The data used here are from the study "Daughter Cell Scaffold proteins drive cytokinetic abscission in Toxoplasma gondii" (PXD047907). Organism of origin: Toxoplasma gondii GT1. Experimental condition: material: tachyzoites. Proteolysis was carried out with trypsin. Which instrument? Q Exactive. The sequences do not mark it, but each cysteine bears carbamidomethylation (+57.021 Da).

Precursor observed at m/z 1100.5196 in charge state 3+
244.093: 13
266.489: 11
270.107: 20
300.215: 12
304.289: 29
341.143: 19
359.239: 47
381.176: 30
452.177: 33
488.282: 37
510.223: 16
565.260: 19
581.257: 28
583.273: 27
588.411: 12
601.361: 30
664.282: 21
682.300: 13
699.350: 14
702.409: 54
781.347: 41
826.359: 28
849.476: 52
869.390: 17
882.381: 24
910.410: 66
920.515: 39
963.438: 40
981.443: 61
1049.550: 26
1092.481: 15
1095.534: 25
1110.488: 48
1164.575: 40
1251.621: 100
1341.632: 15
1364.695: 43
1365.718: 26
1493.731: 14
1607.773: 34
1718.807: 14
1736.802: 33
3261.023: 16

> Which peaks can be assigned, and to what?
mz,ion
359.239,y3 +ALR
488.282,y4 +E
601.361,y5 +L
702.409,y6 +T
849.476,y7 +F
920.515,y8 +A
1049.550,y9 +E
1164.575,y10 +D
1251.621,y11 +S
1364.695,y12 +L
1493.731,y13 +E
1607.773,y14 +N
1736.802,y15 +E
1095.534,y20^2
581.257,b6
781.347,b8 +EA
882.381,b9 +T
981.443,b10 +V
1110.488,b11 +E
1718.807,y15-H2O
963.438,b10-H2O
1092.481,b11-H2O
270.107,internal PGD
341.143,internal PGDA
381.176,internal PPAD

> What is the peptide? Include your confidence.
AEPPADEATVEPGDALENELSDEAFTLEALR, probability 0.99

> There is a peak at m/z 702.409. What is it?
The peak at m/z 702.409 is y6: the last 6 residues (TLEALR), charge 1+.

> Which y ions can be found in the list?
y3, y4, y5, y6, y7, y8, y9, y10, y11, y12, y13, y14, y15 and y20.

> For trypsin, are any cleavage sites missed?
Zero.